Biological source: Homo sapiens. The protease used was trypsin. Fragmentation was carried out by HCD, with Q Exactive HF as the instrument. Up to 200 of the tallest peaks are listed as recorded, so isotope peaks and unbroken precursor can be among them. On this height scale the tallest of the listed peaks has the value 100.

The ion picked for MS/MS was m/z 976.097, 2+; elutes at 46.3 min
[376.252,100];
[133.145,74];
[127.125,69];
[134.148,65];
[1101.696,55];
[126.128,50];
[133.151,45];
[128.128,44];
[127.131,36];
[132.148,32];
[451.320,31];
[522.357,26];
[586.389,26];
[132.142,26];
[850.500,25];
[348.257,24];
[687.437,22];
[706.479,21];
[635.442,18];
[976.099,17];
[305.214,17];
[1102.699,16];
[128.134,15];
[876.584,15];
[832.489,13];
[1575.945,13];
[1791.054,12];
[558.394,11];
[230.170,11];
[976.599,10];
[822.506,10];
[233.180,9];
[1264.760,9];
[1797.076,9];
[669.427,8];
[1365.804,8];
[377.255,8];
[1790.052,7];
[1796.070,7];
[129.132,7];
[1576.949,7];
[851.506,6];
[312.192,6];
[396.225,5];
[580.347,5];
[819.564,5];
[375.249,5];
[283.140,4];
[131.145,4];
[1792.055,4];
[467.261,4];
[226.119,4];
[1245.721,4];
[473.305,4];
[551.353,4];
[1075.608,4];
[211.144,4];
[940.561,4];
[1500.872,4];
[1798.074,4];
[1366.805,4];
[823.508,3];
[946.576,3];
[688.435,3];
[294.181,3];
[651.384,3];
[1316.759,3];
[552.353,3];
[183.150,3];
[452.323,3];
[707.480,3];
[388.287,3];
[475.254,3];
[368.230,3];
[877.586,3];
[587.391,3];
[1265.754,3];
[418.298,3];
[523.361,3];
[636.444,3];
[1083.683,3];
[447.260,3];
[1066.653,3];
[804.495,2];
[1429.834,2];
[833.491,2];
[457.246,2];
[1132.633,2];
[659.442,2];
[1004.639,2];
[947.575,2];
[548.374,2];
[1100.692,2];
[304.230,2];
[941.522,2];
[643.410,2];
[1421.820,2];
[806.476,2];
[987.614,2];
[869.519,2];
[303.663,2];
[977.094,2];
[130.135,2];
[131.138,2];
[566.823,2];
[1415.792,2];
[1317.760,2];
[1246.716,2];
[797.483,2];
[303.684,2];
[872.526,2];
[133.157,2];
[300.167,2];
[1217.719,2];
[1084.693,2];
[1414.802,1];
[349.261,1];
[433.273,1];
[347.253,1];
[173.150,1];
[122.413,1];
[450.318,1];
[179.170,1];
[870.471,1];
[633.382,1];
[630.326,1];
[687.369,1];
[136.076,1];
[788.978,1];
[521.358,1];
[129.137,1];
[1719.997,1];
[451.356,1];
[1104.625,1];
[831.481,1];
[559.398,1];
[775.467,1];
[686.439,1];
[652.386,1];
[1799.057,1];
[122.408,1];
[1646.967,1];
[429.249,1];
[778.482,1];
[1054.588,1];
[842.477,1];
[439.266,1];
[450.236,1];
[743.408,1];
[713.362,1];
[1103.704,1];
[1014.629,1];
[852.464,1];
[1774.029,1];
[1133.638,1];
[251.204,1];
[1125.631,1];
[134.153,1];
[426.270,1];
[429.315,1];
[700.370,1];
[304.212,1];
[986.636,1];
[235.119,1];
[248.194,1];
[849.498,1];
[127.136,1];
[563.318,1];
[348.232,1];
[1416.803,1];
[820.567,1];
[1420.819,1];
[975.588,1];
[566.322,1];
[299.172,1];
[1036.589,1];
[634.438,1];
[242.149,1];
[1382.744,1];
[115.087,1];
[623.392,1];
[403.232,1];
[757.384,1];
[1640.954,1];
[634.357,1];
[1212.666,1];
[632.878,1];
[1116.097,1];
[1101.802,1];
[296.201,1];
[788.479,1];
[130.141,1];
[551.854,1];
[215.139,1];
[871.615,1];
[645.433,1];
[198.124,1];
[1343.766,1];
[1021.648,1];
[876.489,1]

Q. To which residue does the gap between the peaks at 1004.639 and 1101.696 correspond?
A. The interval measures 97.057 and matches proline (P), residue mass 97.053.

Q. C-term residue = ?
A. Lysine, i.e. K.

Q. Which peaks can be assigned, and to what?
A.
451.320 y1
522.357 y2
635.442 y3
706.479 y4
819.564 y5
876.584 y6
1004.639 y7
1101.696 y8
551.353 y8++
1264.760 y9
632.878 y9++
1365.804 y10
1575.945 y12
788.479 y12++
376.252 b1
473.305 b2
586.389 b3
687.437 b4
850.500 b5
1075.608 b7
1132.633 b8
1245.721 b9
1316.759 b10
1429.834 b11
1500.872 b12
987.614 y7-NH3
669.427 b4-H2O
832.489 b5-H2O
348.257 a1
558.394 a3
659.442 a4
822.506 a5
1217.719 a9
976.099 parent++
183.150 int PI-CO
198.124 int PQ-CO
211.144 int PI
215.139 int IT
226.119 int PQ
242.149 int GLA
283.140 int PQG
294.181 int PIT-H2O
299.172 int QGL
312.192 int PIT
396.225 int PQGL
467.261 int PQGLA
475.254 int PITY
580.347 int PQGLAL
700.370 int PITYPQ
136.076 immonium Y
305.214 tag ion
126.128 reporter ion
127.125 reporter ion
127.131 reporter ion
127.136 reporter ion
128.128 reporter ion
128.134 reporter ion
129.132 reporter ion
129.137 reporter ion
130.135 reporter ion
130.141 reporter ion
131.138 reporter ion
131.145 reporter ion
132.142 reporter ion
132.148 reporter ion
133.145 reporter ion
133.151 reporter ion
133.157 reporter ion
134.148 reporter ion
134.153 reporter ion
349.261 a1 isotope
377.255 b1 isotope
452.323 y1 isotope
523.361 y2 isotope
551.854 y8++ isotope
559.398 a3 isotope
587.391 b3 isotope
636.444 y3 isotope
688.435 b4 isotope
707.480 y4 isotope
788.978 y12++ isotope
820.567 y5 isotope
823.508 a5 isotope
833.491 b5-H2O isotope
851.506 b5 isotope
877.586 y6 isotope
976.599 parent++ isotope
977.094 parent++ 2nd isotope
1102.699 y8 isotope
1103.704 y8 2nd isotope
1133.638 b8 isotope
1246.716 b9 isotope
1265.754 y9 isotope
1317.760 b10 isotope
1366.805 y10 isotope
1576.949 y12 isotope

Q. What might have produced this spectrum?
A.
#1 [TMTpro]-APITYPQGLALAK[TMTpro] [0.99]

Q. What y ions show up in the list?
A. y1, y2, y3, y4, y5, y6, y7, y8, y9, y10 and y12.

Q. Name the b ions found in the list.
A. b1, b2, b3, b4, b5, b7, b8, b9, b10, b11 and b12.